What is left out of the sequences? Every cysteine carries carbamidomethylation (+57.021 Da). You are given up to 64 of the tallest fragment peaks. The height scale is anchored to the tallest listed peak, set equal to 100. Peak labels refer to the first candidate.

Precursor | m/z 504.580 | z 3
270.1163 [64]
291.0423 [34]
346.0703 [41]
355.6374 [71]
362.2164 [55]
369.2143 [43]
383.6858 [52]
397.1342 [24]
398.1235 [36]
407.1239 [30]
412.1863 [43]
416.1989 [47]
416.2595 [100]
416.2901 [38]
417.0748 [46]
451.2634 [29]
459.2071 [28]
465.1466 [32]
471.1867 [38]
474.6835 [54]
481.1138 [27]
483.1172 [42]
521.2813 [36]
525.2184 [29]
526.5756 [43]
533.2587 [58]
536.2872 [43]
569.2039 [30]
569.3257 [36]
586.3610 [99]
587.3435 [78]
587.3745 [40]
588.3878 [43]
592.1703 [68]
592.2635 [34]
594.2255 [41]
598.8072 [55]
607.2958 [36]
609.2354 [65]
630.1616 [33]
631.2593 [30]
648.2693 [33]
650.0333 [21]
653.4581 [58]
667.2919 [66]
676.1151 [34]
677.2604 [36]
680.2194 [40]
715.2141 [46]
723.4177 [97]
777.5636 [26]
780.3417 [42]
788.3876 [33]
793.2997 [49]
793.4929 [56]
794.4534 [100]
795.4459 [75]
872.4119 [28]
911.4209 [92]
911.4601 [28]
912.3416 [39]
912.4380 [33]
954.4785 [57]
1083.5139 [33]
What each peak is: 362.2164: y7(2+), 416.2595: y4, 533.2587: y10-H2O(2+), 586.3610: y6, 598.8072: y11(2+), 723.4177: y7, 794.4534: y8, 954.4785: y9
Possible sequences:
* EWIECAHGIGAIR (prob. 0.99)
Modified residues: only the fixed ones; Bond coverage: 6 of 12; Residues the ladder does not order: E1-W2, I3-E4, G8-I9, G10-R13

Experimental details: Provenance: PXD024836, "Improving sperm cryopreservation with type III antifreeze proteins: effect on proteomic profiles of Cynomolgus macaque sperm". Experimental condition: organism: Macaca fascicularis; material: sperm. Digested with trypsin. Acquisition was done on timsTOF Pro.